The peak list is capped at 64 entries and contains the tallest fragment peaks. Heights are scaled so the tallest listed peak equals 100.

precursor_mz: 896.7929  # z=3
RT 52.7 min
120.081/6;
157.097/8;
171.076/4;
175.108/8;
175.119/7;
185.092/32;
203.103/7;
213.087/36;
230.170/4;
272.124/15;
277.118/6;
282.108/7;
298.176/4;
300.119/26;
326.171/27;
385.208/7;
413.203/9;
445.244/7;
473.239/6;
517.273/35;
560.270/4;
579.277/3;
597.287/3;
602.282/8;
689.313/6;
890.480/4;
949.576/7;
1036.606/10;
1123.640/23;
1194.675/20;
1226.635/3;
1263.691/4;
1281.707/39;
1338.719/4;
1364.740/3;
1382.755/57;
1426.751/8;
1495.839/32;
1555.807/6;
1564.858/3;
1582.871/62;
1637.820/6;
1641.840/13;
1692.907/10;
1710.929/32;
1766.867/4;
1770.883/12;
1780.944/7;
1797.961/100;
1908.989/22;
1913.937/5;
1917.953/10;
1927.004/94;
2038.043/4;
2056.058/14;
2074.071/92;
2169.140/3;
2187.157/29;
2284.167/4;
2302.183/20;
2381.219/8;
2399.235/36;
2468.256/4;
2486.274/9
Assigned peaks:
175.12,y1 +R
517.27,y5
949.58,y6 +K[+304.2071]
1036.61,y7 +S
1123.64,y8 +S
1194.68,y9 +A
1281.71,y10 +S
1382.76,y11 +T
1495.84,y12 +L
1582.87,y13 +S
1710.93,y14 +Q
1797.96,y15 +S
1927.00,y16 +E
2074.07,y17 +F
2187.16,y18 +L
2302.18,y19 +D
2399.24,y20 +P
2486.27,y21 +S
203.10,b2 +TT
1263.69,y10-H2O
1364.74,y11-H2O
1564.86,y13-H2O
1692.91,y14-H2O
1780.94,y15-NH3
890.48,y15-H2O^2+
1908.99,y16-H2O
2056.06,y17-H2O
2169.14,y18-H2O
2284.17,y19-H2O
2381.22,y20-H2O
2468.26,y21-H2O
185.09,b2-H2O
272.12,b3-H2O
597.29,b6-H2O
175.11,a2
213.09,PD internal
277.12,FE internal
282.11,SPD-H2O internal
300.12,SPD internal
326.17,PDL internal
413.20,SPDL internal
473.24,PDLF internal
602.28,PDLFE internal
689.31,PDLFES internal
120.08,immonium F
Proposed sequence: TTSPDLFESQSLTSASSK[+304.2071]PSSAR
P(correct): 99%
Calculated monoisotopic mass: 2687.3575 Da; Error: -0.2 ppm; Matched intensity: 90%; Cleavages seen: 18 of 22; Source protein: Epsin-2 (Epn2, Q9Z1Z3); Organism: Rattus norvegicus; Precursor neutral mass: 2687.357 Da

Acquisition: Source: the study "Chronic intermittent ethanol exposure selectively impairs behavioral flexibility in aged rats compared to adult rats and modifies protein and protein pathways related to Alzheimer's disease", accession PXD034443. Species sampled: Rattus norvegicus. The sample: material: hippocampus; time: young adult (8 weeks old at start); tmt mix: ethanol gavage and water gavage rats; fraction: 18. Protein digestion was performed with trypsin. Measurements were performed with Q Exactive HF as the instrument.